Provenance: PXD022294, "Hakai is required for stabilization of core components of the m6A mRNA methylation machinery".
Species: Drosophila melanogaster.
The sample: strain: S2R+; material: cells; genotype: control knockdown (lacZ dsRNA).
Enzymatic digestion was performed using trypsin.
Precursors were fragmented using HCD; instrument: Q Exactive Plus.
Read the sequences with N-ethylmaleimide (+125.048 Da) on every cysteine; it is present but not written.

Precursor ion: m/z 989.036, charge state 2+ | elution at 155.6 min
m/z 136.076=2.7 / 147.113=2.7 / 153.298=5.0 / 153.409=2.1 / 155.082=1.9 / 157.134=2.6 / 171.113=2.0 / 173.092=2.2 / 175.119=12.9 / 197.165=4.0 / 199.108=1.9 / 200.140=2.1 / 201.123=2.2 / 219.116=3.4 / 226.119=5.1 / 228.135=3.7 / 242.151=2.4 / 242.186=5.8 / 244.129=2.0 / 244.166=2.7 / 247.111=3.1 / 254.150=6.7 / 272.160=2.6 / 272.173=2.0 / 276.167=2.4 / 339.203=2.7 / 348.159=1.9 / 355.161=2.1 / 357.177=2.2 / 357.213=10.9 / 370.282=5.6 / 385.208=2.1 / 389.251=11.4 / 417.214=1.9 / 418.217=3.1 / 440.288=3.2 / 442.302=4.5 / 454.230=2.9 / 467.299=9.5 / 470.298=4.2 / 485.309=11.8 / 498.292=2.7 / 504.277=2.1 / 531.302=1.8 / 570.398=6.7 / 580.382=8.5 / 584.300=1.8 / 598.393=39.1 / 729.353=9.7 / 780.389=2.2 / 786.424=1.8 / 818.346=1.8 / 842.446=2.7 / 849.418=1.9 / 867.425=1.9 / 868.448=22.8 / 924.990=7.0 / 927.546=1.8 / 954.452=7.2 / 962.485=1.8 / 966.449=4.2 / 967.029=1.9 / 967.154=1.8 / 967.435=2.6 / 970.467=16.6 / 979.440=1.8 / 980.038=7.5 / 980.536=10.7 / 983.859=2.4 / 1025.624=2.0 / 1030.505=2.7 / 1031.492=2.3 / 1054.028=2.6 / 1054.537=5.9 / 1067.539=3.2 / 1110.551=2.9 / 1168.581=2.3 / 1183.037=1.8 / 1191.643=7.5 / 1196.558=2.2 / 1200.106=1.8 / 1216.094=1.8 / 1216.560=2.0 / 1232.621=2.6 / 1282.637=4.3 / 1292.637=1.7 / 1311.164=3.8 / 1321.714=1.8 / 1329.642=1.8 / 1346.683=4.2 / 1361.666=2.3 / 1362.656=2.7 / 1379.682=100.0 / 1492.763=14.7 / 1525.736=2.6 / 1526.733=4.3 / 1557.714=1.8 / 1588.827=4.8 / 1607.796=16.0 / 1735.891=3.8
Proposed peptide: KIKDIPNTLSSFEDLTR (confidence 0.99)
Mods: none
Share of listed intensity explained: 64%
Cleavages seen: 15 of 16
Species: Drosophila melanogaster
Precursor neutral mass: 1976.057 Da
Fragment assignments:
m/z 1379.682: y12
m/z 598.393: b5
m/z 868.448: y15(2+)
m/z 1607.796: y14
m/z 1492.763: y13
m/z 175.119: y1
m/z 485.309: b4
m/z 389.251: y3
m/z 357.213: int(IKD)
m/z 980.536: parent-H2O(2+) isotope
m/z 467.299: b4-H2O
m/z 580.382: b5-H2O
m/z 980.038: parent-H2O(2+)
m/z 954.452: y8
m/z 924.990: y16(2+)
m/z 570.398: a5
m/z 242.186: b2
m/z 370.282: b3
m/z 1588.827: b14
m/z 1282.637: y11
m/z 470.298: int(IKDI)
m/z 1735.891: y15
m/z 1067.539: y9
m/z 842.446: b15-H2O(2+)
m/z 1362.656: y12-NH3
m/z 276.167: y2
m/z 1168.581: y10
m/z 1361.666: y12-H2O
m/z 201.123: int(LS)
m/z 780.389: y6
m/z 504.277: y4
m/z 244.129: int(KD)
m/z 849.418: y7-H2O
m/z 867.425: y7